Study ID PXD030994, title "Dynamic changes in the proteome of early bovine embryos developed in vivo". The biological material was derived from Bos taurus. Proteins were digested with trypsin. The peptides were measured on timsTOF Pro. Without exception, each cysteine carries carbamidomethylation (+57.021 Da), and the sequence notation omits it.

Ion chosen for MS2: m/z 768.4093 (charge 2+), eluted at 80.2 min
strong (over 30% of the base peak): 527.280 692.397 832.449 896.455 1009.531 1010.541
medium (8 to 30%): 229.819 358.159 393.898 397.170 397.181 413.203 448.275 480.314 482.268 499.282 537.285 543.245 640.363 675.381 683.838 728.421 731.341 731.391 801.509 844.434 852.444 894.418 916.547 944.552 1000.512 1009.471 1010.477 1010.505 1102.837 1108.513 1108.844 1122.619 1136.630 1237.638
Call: GQLDLLGM[Oxidation]PFTSLK (90%)
PTMs: oxidation on M8
Mass error: -1.6 ppm
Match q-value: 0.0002
Species: Bos taurus
Peak assignments:
b4-NH3	397.170
y4	448.275
a5	499.282
b5	527.280
b6	640.363
y6	692.397
y13-NH3(2+)	731.391
y8-CH4SO	832.449
b8	844.434
y8	896.455
y9	1009.531
y9 iso1	1010.541
y10	1122.619
y11	1237.638